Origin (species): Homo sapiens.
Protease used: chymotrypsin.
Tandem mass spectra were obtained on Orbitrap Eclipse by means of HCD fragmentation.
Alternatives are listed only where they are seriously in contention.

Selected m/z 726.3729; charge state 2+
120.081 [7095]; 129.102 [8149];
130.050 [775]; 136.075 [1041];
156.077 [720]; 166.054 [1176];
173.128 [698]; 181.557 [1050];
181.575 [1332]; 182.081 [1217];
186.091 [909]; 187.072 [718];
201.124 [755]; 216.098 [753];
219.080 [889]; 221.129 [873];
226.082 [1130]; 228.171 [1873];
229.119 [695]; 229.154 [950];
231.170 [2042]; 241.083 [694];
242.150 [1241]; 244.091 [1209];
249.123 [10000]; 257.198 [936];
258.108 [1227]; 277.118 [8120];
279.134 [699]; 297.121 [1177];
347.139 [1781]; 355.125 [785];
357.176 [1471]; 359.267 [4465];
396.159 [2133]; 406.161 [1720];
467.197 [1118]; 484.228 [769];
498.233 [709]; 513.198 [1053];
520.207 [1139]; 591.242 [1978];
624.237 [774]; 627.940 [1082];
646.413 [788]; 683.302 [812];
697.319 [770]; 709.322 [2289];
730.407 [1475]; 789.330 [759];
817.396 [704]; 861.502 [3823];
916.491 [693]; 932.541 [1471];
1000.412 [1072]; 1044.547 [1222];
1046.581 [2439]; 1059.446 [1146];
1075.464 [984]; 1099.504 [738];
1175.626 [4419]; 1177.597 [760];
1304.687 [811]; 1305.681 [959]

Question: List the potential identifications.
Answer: FEENASQSTVKVL [0.99]

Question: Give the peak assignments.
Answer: [(120.081, "imm(F)"), (173.128, "internal TV-CO"), (201.124, "internal TV"), (216.098, "internal SQ"), (226.082, "internal EN-H2O"), (228.171, "internal VK"), (231.170, "y2"), (244.091, "internal EN"), (249.123, "a2"), (277.118, "b2"), (359.267, "y3"), (406.161, "b3"), (520.207, "b4"), (591.242, "b5"), (646.413, "y6"), (861.502, "y8"), (932.541, "y9"), (1046.581, "y10"), (1075.464, "b10-H2O"), (1175.626, "y11")]

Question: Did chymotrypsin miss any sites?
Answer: No cut occurred after F1, so the count is 1.

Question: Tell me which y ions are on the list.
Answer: y2, y3, y6, y8, y9, y10 and y11.

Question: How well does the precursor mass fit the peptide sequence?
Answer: +0.6 ppm, based on a calculated m/z of 726.3725.